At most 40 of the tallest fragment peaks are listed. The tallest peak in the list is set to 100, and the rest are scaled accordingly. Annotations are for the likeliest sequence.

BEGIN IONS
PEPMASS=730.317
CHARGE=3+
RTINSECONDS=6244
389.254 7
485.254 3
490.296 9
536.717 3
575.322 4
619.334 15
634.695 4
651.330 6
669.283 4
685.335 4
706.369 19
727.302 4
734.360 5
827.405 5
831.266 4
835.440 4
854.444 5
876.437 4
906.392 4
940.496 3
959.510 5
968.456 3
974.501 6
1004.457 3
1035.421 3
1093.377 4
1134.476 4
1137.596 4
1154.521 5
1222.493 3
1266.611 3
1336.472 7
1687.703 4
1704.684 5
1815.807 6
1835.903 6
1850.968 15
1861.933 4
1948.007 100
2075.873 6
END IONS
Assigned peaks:
706.369,y6
619.334,y5
490.296,y4
389.254,y3
2075.873,y17
1704.684,y14
1154.521,y10
835.440,y7-H2O
727.302,y12-NH3^2
1035.421,b8
968.456,y8
485.254,b4
Putative IDs:
- IEIESFYEGEDFSETLTR and an aluminium ion in place of three protons (+23.958 Da), position not fixed by the fragments: 0.40
Neutral mass: 2187.929 Da

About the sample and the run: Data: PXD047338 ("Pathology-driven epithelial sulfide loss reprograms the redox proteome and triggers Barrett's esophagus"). Organism of origin: Homo sapiens. Experimental condition: material: esophageal biopsy. Proteolysis was carried out with trypsin. The experiment used timsTOF Pro 2 as its mass spectrometer.